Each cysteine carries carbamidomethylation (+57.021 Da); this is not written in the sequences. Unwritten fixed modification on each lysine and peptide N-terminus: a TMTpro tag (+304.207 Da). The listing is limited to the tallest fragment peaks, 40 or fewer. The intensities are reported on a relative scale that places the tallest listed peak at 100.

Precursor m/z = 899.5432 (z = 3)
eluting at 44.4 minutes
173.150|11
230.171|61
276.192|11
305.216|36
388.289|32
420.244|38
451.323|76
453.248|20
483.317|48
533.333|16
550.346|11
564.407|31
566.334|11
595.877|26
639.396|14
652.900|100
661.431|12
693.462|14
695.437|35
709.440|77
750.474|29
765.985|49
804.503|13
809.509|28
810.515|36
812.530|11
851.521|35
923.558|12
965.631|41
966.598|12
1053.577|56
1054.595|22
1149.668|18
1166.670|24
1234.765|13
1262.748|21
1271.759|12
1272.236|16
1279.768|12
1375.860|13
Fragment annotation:
451.323  y1 +K
564.407  y2 +L
750.474  y4 +GE
851.521  y5 +T
1053.577  y7 +SD
1166.670  y8 +I
420.244  b1 +D
533.333  b2 +L
965.631  b3 +K
483.317  b3²⁺
595.877  b5²⁺ +PQ
652.900  b6²⁺ +N
709.440  b7²⁺ +L
765.985  b8²⁺ +L
923.558  b11²⁺ +ISD
453.248  int PQNL
566.334  int PQNLL
305.216  whole tag
Candidate: DLKPQNLLISDTGELK
Match confidence: 99%
PTMs: only the fixed ones | Mass error: +5.0 ppm | Share of listed intensity explained: 63% | Backbone bonds with an ion: 12 of 15 | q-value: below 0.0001 | Source protein: Cyclin-dependent kinase 14 (Cdk14, O35495) | Species: Mus musculus

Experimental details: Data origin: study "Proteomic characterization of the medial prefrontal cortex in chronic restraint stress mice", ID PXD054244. The sample under study is from Mus musculus. Recorded for this sample: material: medial prefrontal cortex. Digestion protease: trypsin. Note that the instrument was Orbitrap Fusion Lumos.